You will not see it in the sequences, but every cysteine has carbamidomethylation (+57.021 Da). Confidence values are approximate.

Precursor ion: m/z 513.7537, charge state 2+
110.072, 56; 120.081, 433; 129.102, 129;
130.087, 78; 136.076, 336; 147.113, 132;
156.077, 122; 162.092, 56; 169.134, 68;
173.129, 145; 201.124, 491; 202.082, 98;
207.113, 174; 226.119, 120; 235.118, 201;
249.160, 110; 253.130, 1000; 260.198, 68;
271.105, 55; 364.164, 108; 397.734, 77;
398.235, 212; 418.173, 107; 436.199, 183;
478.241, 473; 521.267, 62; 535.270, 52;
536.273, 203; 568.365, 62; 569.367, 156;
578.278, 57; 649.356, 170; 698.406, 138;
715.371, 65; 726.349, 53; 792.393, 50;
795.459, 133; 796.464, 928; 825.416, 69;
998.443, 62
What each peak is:
* 156.077 = y1 +H
* 253.130 = y2 +P
* 478.241 = y4 +PQ
* 792.393 = y7 +NSI
* 235.118 = y2-18
* 364.164 = y3-17
* 418.173 = b4-18
* 207.113 = a2
* 110.072 = imm H
* 120.081 = imm F
Rank 1: FSNSIPQPH
Chance of being right: 99%
Modifications: none
Calculated mass: 1025.4930 Da
Precursor error: -0.2 ppm
Backbone bonds with an ion: 4 of 8
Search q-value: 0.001
From protein: 28S rRNA (cytosine-C(5))-methyltransferase (Nop2, Q922K7)
Residues: 572-580
Protein's organism: Mus musculus

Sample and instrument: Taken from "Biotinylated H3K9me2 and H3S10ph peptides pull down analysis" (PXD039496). Organism(s): Mus musculus. Mouse spermatogonial stem cells were differentiated in vitro for 48 h by co-culture with testicular somatic cells, and lysates were used for pull-down with biotinylated histone H3 peptides. Unmodified H3, H3K9me2 and H3S10ph peptide baits (three replicates each) were compared to identify modification-specific binding proteins. For digestion, trypsin was used. The instrument in this experiment was Orbitrap Fusion Lumos. Charge deconvolution was applied to those fragments whose charge was readable.